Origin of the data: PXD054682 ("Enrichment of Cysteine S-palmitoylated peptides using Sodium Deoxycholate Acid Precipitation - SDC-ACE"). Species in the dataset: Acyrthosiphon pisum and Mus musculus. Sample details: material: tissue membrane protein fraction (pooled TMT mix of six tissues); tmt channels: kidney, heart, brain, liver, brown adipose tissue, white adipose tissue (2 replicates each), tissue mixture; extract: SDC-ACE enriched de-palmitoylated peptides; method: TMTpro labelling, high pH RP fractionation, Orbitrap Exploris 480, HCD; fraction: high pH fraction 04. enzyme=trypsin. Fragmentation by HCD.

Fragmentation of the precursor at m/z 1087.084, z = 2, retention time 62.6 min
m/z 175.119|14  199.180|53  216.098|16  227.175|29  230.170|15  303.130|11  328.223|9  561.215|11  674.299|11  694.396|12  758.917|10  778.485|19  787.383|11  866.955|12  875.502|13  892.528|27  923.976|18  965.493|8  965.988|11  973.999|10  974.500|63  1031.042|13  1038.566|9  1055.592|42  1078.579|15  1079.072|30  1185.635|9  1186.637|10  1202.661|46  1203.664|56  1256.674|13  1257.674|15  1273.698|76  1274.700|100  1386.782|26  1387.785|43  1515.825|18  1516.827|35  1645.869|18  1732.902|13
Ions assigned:
y1 +R 175.119
y4 +GNK(+304.21) 778.485
y5 +N 892.528
y6 +Y 1055.592
y7 +F 1202.661
y8 +A 1273.698
y9 +I 1386.782
y10 +E 1515.825
y14++ 973.999
b2 +LI 227.175
b3 +T 328.223
b7 787.383
y5-NH3 875.502
y6-NH3 1038.566
y7-NH3 1185.635
y8-NH3 1256.674
y14-NH3++ 965.493
a2 199.180
p-NH3++ 1078.579
internal-TN 216.098
internal-TNS 303.130
y14-NH3++ iso1 965.988
p-NH3++ iso1 1079.072
y7-NH3 iso1 1186.637
y7 iso1 1203.664
y8-NH3 iso1 1257.674
y8 iso1 1274.700
y9 iso1 1387.785
Top hit: LITNSEEIAFYNGNK(+304.21)R
How sure: very strong
Modifications: a TMTpro tag on K15
Chemical formula: C90[13C]7H154N24[15N]2O30
Calculated mass: 2172.1500 Da
Intensity explained: 76%
Backbone bonds with an ion: 10 of 15
Observed mass: 2172.153 Da
Order not fixed by the main ion series: N4-E6, G13-K15